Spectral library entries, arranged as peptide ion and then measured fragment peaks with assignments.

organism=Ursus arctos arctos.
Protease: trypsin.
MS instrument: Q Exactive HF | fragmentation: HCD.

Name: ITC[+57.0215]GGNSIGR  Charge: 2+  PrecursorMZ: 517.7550
72.081 8
73.369 3
73.374 1
74.061 9 T immonium
84.045 7
84.081 5
86.097 94 L/I immonium
91.149 2
91.156 1
99.056 1
101.071 7
102.055 2
110.072 7
112.087 2 R-NH3 immonium
116.017 2
119.082 20
125.108 3
127.050 5
129.066 2
129.103 8
130.087 2
133.043 32 C(cam) immonium
136.076 1
142.123 18
144.012 2
145.097 2
147.113 3
152.107 4
153.066 2
158.093 2 y1-NH3
161.093 1
169.134 5
171.077 2
175.119 7 y1
187.144 46 a2
189.087 2
190.065 3 internal C[+57.0215]G-CO
197.128 6 b2-H2O
201.033 2
209.508 3
214.155 2
215.116 1 y2-NH3
215.139 20 b2
218.060 7 internal C[+57.0215]G
227.048 5
228.098 3
232.141 16 y2
234.091 6 internal TC[+57.0215]-CO
242.151 1
244.074 2 internal TC[+57.0215]-H2O
258.054 1
262.086 12 internal TC[+57.0215]
266.150 2
272.070 1
275.082 5 internal C[+57.0215]GG
301.127 1
302.221 1
319.108 2 internal TC[+57.0215]G
328.199 1 y3-NH3
329.166 1
345.088 1
345.225 6 y3
357.160 7 b3-H2O
362.113 1
393.171 1
401.685 10 y8-H2O^2+
402.180 4 y8-NH3^2+
410.690 22 y8^2+
414.723 1
421.682 1
429.210 2
430.688 2
434.690 1
441.119 2
442.241 2
452.208 3 y9-H2O^2+
459.132 2
459.268 8
461.215 5 y9^2+
476.157 1
506.240 3
546.300 8 y5
572.211 2
586.292 1 y6-NH3
589.238 2
603.321 27 y6
605.308 2
612.294 2
642.333 3 y7-H2O
643.321 3 y7-NH3
660.343 100 y7
718.394 2
729.358 2
802.366 2 y8-H2O
803.348 4 y8-NH3
820.374 72 y8
877.394 1
903.407 3 y9-H2O
921.422 20 y9
931.404 3
Reliability: 0.95